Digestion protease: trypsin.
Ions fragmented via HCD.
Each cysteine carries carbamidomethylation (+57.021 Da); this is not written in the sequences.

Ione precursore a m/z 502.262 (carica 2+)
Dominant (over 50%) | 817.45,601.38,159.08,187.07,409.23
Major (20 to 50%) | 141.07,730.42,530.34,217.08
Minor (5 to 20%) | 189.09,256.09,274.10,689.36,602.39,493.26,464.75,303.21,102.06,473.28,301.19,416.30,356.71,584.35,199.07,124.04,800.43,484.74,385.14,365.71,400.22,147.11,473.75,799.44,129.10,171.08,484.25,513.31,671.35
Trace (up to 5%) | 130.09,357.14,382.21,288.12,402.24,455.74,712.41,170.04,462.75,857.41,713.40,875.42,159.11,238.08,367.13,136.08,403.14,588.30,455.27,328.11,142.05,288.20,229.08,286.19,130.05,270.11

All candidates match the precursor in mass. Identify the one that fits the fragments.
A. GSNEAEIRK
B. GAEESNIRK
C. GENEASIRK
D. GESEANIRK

Answer: D
Tally of matched b and y ions: 5 for A, 6 for B, 8 for C and 15 for D.

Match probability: 0.99
Ion assignments:
m/z 102.06: immonium E
m/z 129.10: y1-H2O
m/z 130.09: y1-NH3
m/z 147.11: y1
m/z 159.08: a2
m/z 187.07: b2
m/z 189.09: int. ES-CO
m/z 199.07: int. ES-H2O
m/z 217.08: int. ES
m/z 256.09: b3-H2O
m/z 270.11: int. SEA-H2O
m/z 274.10: b3
m/z 286.19: y2-NH3
m/z 288.12: int. SEA
m/z 301.19: y5^2+
m/z 303.21: y2
m/z 356.71: y6-H2O^2+
m/z 365.71: y6^2+
m/z 385.14: b4-H2O
m/z 400.22: y7-H2O^2+
m/z 403.14: b4
m/z 409.23: y7^2+
m/z 416.30: y3
m/z 455.27: int. ANIR
m/z 464.75: y8-H2O^2+
m/z 473.75: y8^2+
m/z 493.26: parent-H2O^2+
m/z 513.31: y4-NH3
m/z 530.34: y4
m/z 584.35: y5-NH3
m/z 601.38: y5
m/z 712.41: y6-H2O
m/z 713.40: y6-NH3
m/z 730.42: y6
m/z 799.44: y7-H2O
m/z 800.43: y7-NH3
m/z 817.45: y7
m/z 857.41: b8